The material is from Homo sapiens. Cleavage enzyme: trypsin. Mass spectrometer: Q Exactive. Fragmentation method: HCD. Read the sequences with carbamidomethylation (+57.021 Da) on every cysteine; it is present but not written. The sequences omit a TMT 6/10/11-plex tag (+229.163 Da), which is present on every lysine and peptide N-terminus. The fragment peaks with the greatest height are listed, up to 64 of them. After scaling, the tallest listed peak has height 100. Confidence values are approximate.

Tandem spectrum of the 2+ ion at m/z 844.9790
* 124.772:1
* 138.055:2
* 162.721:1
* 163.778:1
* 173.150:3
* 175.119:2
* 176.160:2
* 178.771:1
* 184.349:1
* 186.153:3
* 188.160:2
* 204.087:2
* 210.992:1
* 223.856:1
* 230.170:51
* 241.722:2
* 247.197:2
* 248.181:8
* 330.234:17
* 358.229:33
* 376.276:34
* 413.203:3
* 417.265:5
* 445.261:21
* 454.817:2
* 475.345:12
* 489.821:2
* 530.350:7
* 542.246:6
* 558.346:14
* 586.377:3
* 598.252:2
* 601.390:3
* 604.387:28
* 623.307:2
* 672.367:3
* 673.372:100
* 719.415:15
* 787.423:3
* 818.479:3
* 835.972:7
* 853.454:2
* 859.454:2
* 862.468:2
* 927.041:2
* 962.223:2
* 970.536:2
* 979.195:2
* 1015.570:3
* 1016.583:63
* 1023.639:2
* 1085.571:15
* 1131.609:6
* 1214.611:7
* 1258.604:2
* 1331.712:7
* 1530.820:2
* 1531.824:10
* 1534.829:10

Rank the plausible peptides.
QSLDPTVDEVK
Chance of being right: 0.99

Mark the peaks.
m/z 230.17: intact tag
m/z 330.23: a(1)
m/z 358.23: b(1)
m/z 376.28: y(1)
m/z 413.20: int(SLDP)
m/z 417.27: a(2)
m/z 445.26: b(2)
m/z 475.35: y(2)
m/z 530.35: a(3)
m/z 542.25: int(PTVDE)
m/z 558.35: b(3)
m/z 586.38: y(3)-H2O
m/z 604.39: y(3)
m/z 673.37: b(4)
m/z 719.42: y(4)
m/z 818.48: y(5)
m/z 835.97: p-H2O++
m/z 970.54: b(7)
m/z 1016.58: y(7)
m/z 1085.57: b(8)
m/z 1131.61: y(8)
m/z 1214.61: b(9)

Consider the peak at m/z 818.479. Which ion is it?
The ion observed at m/z 818.479 is y(5). It represents the last 5 residues (VDEVK), charge 1+.